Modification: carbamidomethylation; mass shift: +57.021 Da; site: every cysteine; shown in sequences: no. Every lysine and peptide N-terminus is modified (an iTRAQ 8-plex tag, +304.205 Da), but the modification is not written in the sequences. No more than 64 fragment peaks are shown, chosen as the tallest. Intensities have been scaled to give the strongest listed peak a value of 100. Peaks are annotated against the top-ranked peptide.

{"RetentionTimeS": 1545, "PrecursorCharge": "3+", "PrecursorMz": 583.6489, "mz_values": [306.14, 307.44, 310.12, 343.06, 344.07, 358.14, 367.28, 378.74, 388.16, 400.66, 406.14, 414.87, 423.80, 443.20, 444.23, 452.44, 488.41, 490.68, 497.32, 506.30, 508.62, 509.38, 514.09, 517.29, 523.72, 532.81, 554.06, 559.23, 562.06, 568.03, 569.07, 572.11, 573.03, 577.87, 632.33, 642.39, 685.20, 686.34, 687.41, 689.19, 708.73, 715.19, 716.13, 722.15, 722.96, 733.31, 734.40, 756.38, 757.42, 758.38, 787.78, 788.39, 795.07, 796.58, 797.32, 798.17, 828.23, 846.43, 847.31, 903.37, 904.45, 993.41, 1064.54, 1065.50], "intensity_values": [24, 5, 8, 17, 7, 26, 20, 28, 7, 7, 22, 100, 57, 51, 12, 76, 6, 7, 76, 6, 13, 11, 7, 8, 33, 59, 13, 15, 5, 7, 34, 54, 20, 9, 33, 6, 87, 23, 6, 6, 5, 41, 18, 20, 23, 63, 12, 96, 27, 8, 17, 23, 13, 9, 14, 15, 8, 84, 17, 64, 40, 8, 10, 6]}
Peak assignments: 306.14 = y2 +MR; 443.20 = y3 +H; 572.11 = y4 +E; 685.20 = y5 +L; 343.06 = y5²⁺; 756.38 = y6 +A; 378.74 = y6²⁺; 903.37 = y7 +F; 452.44 = y7²⁺; 508.62 = y8²⁺ +L; 559.23 = y9²⁺ +T; 406.14 = b1 +T; 632.33 = b3 +PE; 733.31 = b4 +T; 846.43 = b5 +L; 993.41 = b6 +F; 497.32 = b6²⁺; 1064.54 = b7 +A; 532.81 = b7²⁺; 788.39 = b11²⁺; 488.41 = b6-H2O²⁺; 523.72 = b7-H2O²⁺; 367.28 = b4²⁺ or y9-H2O³⁺; 577.87 = parent-H2O³⁺; 444.23 = y3 isotope; 573.03 = y4 isotope; 686.34 = y5 isotope; 734.40 = b4 isotope; 757.42 = y6 isotope; 847.31 = b5 isotope; 904.45 = y7 isotope; 1065.50 = b7 isotope
Peptide candidates:
  TPETLFALEHMR [very high, 99%]
Error: +0.8 ppm | Matched intensity: 68% | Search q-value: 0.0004 | From protein: Myosin-5 (MYO5, Q04439) | Protein positions: 703-714 | Protein's organism: Saccharomyces cerevisiae | Observed mass: 1747.925 Da | Residues whose order the peaks leave open: P2-E3

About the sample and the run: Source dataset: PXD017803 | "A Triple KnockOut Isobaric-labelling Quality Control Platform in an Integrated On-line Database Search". The sample under study is from Saccharomyces cerevisiae. For digestion, trypsin was used. Fragmentation used: CID. MS2 resolution: low (0.5 m/z tolerance).